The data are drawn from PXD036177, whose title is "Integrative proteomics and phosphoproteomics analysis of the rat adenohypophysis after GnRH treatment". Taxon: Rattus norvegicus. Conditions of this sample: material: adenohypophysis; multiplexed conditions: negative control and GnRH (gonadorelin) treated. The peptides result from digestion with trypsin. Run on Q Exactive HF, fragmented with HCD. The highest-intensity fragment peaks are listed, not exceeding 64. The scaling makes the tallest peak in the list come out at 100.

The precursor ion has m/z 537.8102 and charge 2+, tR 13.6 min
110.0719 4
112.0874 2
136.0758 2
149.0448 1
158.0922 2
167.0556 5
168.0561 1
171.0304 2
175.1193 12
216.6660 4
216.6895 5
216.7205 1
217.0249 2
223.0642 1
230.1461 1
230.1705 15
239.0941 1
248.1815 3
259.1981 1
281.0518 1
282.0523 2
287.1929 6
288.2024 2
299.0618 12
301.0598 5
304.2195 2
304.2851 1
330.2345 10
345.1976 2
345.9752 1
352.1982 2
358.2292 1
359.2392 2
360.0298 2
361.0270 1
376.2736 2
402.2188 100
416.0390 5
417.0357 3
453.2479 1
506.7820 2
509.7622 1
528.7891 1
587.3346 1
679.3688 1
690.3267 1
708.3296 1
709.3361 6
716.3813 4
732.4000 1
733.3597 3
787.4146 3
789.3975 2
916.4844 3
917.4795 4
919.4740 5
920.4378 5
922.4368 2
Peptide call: [TMT6plex]-QASAEAIR (0.90)
Molecular formula: C42[13C]4H80N13[15N]O15
Intensity explained: 20%
Cleavages seen: 5 of 7
Fragment assignments:
175.1193,y1
288.2024,y2
359.2392,y3
358.2292,b1
587.3346,b4
716.3813,b5
787.4146,b6
158.0922,y1-NH3
330.2345,a1
112.0874,imm(R-NH3)
230.1705,intact tag